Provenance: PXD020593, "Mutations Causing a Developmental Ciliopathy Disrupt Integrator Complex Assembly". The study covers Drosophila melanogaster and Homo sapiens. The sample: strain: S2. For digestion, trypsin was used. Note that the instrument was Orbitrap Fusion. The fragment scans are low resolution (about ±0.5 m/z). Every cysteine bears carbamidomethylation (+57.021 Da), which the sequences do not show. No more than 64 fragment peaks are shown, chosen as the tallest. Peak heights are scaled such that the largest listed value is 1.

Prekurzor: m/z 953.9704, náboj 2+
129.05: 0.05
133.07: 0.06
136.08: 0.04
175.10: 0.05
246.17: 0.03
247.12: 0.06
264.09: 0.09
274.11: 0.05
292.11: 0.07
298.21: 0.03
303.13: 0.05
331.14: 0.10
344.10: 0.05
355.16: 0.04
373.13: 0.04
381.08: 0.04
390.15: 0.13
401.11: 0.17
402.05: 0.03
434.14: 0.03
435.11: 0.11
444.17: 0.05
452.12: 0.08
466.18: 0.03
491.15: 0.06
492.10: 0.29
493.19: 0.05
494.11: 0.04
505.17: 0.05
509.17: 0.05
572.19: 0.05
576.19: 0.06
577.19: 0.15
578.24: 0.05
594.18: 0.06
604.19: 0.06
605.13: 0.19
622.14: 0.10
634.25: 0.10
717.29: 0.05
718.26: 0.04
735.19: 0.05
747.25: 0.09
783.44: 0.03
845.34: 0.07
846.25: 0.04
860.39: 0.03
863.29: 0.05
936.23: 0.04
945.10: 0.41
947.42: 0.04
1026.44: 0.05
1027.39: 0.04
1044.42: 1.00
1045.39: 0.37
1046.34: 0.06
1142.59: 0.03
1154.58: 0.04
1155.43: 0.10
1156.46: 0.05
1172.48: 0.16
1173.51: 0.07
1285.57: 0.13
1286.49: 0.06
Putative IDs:
1. QYCGILQPSLIEDTNR	0.99
Molecular formula: C81H131N23O28S | Theoretical neutral mass: 1905.9255 Da | Matched intensity: 76% | Bond coverage: 13 of 15 | Stretches of unproven order: Q1-Y2, T14-N15
Matched peaks:
| m/z | ion |
|---|---|
| 136.08 | imm Y |
| 175.10 | y1 |
| 264.09 | a2 |
| 274.11 | b2-H2O |
| 292.11 | b2 |
| 373.13 | y3-NH3 |
| 390.15 | y3 |
| 434.14 | b3-H2O |
| 435.11 | b3-NH3 |
| 452.12 | b3 |
| 491.15 | b4-H2O |
| 492.10 | b4-NH3 |
| 493.19 | b4-NH3 13C |
| 505.17 | y4 |
| 509.17 | b4 |
| 594.18 | a5 |
| 604.19 | b5-H2O |
| 605.13 | b5-NH3 |
| 622.14 | b5 |
| 634.25 | y5 |
| 717.29 | b6-H2O |
| 735.19 | b6 |
| 747.25 | y6 |
| 845.34 | b7-H2O |
| 860.39 | y7 |
| 863.29 | b7 |
| 945.10 | parent-H2O^2+ |
| 947.42 | y8 |
| 1026.44 | y9-H2O |
| 1044.42 | y9 |
| 1045.39 | y9 13C |
| 1142.59 | b10-H2O |
| 1154.58 | y10-H2O |
| 1155.43 | y10-NH3 |
| 1156.46 | y10-NH3 13C |
| 1172.48 | y10 |
| 1173.51 | y10 13C |
| 1285.57 | y11 |
| 1286.49 | y11 13C |